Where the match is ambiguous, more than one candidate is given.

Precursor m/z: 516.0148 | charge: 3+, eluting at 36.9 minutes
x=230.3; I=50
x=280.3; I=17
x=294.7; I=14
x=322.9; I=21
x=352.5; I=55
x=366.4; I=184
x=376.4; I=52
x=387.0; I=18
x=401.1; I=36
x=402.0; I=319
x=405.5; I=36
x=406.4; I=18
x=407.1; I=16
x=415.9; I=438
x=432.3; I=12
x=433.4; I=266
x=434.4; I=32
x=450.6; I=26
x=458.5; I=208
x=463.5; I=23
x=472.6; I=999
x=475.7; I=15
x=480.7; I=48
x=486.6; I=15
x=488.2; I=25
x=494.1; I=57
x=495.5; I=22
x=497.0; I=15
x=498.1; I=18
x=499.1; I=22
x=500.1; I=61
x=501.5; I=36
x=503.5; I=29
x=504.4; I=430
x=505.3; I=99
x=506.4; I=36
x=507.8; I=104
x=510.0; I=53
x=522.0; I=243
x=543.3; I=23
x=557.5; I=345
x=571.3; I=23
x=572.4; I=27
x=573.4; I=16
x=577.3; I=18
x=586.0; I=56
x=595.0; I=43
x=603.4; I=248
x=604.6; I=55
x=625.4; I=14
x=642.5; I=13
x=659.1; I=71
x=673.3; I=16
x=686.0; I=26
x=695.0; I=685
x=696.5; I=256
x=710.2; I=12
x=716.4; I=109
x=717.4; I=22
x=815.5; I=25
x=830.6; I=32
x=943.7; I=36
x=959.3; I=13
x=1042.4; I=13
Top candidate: [TMT6plex]-K[TMT6plex]GSVLVAGK[TMT6plex] 0.99
PTMs: a TMT 6/10/11-plex tag on the N-terminus, a TMT 6/10/11-plex tag on K1 and a TMT 6/10/11-plex tag on K9; Chemical formula: C62[13C]12H131N14[15N]3O17; Error: +0.2 ppm; Explained intensity: 57%; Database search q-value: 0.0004; Observed mass: 1545.023 Da; Order not shown by the fragments: K1-G2
Identified fragments: 472.6 b5²⁺, 415.9 b4²⁺, 504.4 y3, 557.5 b7²⁺, 433.4 y2, 603.4 y4, 522.0 b6²⁺, 366.4 b3²⁺, 716.4 y5, 505.3 y3 iso1, 586.0 b8²⁺, 376.4 y1, 943.7 b5, 830.6 b4, 434.4 y2 iso1, 815.5 y6, 717.4 y5 iso1, 322.9 b2²⁺

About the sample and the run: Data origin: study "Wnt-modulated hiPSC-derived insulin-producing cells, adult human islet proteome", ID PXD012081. The sample originates from Homo sapiens. Sample details: run type: fraction series; material: hiPSC-derived pancreatic endocrine cells and adult pancreatic islets (mixed in TMT pool); extract: basic pH reversed-phase peptide fraction. Proteolytic enzyme: trypsin. Instrument used: Orbitrap Fusion. Fragmentation used: CID. Expect fragment mass errors of up to 0.5 m/z.